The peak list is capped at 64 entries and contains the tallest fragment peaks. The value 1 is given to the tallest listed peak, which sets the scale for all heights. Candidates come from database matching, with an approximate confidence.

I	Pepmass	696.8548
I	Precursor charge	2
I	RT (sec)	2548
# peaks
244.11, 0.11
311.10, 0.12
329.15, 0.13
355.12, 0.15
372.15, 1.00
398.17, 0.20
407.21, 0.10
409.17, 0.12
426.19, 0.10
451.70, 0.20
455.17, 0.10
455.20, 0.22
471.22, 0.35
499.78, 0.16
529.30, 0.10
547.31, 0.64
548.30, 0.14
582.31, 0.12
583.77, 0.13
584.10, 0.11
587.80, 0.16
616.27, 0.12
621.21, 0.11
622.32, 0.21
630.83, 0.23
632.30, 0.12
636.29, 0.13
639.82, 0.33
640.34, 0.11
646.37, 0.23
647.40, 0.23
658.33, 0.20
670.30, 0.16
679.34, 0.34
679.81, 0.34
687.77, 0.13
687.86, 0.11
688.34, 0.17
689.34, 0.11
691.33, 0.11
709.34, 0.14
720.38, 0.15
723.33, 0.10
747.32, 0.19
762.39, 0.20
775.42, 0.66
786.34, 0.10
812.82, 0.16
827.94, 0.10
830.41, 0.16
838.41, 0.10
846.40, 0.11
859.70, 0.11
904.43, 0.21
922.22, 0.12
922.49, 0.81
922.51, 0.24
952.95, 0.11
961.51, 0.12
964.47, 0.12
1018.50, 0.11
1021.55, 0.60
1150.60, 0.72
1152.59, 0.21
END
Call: NQEVFEVGTELK, probability 99%
PTMs: none; Chemical formula: C61H97N15O22; Calculated monoisotopic mass: 1391.6933 Da; Precursor mass error: +1.3 ppm; Share of listed intensity explained: 46%; Backbone bonds with an ion: 7 of 11; Source protein: Sushi domain-containing protein (LOC506707, A0A3Q1LKF5); Species: Bos taurus; Neutral mass: 1391.695 Da; Order not shown by the fragments: G8-K12
Explained peaks: 355.12 is b3-NH3 | 372.15 is b3 | 471.22 is b4 | 529.30 is y5-H2O | 547.31 is y5 | 630.83 is y11-H2O(2+) | 639.82 is y11(2+) | 646.37 is y6 | 688.34 is prec-NH3(2+) | 747.32 is b6 | 775.42 is y7 | 846.40 is b7 | 922.49 is y8 | 1021.55 is y9 | 1150.60 is y10

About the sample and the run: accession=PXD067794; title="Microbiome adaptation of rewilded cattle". Sample source (organism): Bos taurus. Recorded for this sample: material: feces; setting: rewilded free-ranging herd, forest and coastal foraging; extract: microbial cell protein, in-gel tryptic digest. Digestion enzyme: trypsin. These spectra were measured on timsTOF Pro.